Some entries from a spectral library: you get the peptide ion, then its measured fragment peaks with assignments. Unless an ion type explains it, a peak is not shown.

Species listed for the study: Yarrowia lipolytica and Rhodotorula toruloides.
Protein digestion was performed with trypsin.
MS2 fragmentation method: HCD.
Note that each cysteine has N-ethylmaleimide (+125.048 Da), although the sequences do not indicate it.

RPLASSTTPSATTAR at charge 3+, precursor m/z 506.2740
(814.448 53.9%) b8
(796.438 11.3%) b8-H2O
(786.447 17.2%) a8
(713.392 31.2%) b7
(703.376 100.0%) y7
(695.387 34.5%) b7-H2O
(685.369 11.7%) y7-H2O
(612.348 11.7%) b6
(606.323 34.6%) y6
(594.332 5.4%) b6-H2O
(588.309 5.4%) y6-H2O
(525.313 7.8%) b5
(519.290 19.4%) y5
(448.251 11.0%) y4
(438.284 5.6%) b4
(398.720 35.4%) b8-H2O^2
(352.190 86.8%) y7^2
(348.200 6.5%) b7-H2O^2
(343.186 10.1%) y7-H2O^2
(185.092 6.0%) PS internal
(175.119 6.8%) y1
(157.097 4.9%) PS-CO internal
Chance of being right: 0.99

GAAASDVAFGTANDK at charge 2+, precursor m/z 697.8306
(1195.561 31.2%) y12
(1124.521 86.9%) y11
(1037.484 52.0%) y10
(922.461 34.7%) y9
(823.394 100.0%) y8
(805.379 9.4%) y8-H2O
(752.355 61.1%) y7
(688.825 25.0%) precursor-H2O^2
(605.287 54.1%) y6
(572.269 19.2%) b7
(548.266 12.3%) y5
(455.185 8.9%) b6-H2O
(447.215 21.4%) y4
(376.182 15.1%) y3
(359.156 9.1%) y3-NH3
(271.140 20.2%) b4
(243.145 10.8%) a4
(200.102 61.1%) b3
(147.112 16.9%) y1
(130.085 9.8%) y1-NH3
(129.102 12.0%) y1-H2O
(129.065 11.8%) b2
Chance of being right: 0.99

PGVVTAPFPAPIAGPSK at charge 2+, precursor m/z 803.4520
(1352.736 8.1%) y14
(1253.680 22.3%) y13
(1152.646 20.4%) y12
(1081.600 100.0%) y11
(837.481 20.8%) y9
(669.395 7.5%) y7
(525.302 17.2%) b6
(507.292 17.0%) b6-H2O
(436.253 7.9%) b5-H2O
(388.214 6.2%) y4
(353.218 17.3%) b4
(254.149 25.3%) b3
(155.080 10.9%) b2
(120.080 8.1%) imm F
Chance of being right: 0.99